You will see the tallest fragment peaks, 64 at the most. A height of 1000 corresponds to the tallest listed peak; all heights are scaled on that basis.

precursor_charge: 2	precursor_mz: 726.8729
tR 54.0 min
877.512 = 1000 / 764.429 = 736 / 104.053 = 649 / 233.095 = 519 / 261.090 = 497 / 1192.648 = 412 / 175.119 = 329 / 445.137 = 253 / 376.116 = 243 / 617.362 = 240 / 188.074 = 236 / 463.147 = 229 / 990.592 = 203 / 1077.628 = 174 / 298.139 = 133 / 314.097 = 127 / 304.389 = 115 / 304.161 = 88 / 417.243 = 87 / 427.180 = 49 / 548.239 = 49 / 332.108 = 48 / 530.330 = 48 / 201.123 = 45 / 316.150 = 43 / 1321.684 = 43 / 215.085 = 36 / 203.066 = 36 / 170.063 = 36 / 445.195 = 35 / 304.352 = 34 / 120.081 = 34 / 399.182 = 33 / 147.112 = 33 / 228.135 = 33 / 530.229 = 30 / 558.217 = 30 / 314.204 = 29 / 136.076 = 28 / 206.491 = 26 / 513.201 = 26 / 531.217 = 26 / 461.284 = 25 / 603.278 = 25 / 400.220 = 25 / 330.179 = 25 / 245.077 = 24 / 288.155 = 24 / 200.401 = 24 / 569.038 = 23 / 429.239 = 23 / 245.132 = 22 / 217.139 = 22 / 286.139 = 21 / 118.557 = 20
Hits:
1) MEDSIIFSLIER (very strong)
Mods: none
Mass error: -1.2 ppm
Intensity explained: 86%
Protein match: chorismate mutase (PCOR1329_LOCUS66530, A0ABN9WEB3)
Residues: 27-38
Measured neutral mass: 1451.731 Da
Order taken from the database: none
Annotation: 877.51 is y7; 764.43 is y6; 104.05 is immonium M; 233.10 is a2; 261.09 is b2; 1192.65 is y10; 175.12 is y1; 445.14 is b4-H2O; 376.12 is b3; 617.36 is y5; 463.15 is b4; 990.59 is y8; 1077.63 is y9; 298.14 is int(DSI-H2O); 314.10 is int(EDS-H2O); 304.16 is y2; 417.24 is y3; 332.11 is int(EDS); 530.33 is y4; 201.12 is int(SI); 316.15 is int(DSI); 1321.68 is y11; 203.07 is int(DS); 445.20 is int(EDSI); 120.08 is immonium F; 558.22 is b5-H2O; 314.20 is int(SII); 400.22 is y3-NH3; 245.08 is int(ED)

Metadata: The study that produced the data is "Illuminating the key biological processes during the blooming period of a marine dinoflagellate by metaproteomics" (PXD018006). Organism: Prorocentrum donghaiense. Sample conditions: material: cells (field phytoplankton); setting: coastal sea, dinoflagellate bloom area; extract: tryptic peptides, high-pH reversed-phase fraction. Proteins were cut into peptides with trypsin. The mass spectrometer used was Q Exactive HF, with HCD as the fragmentation method.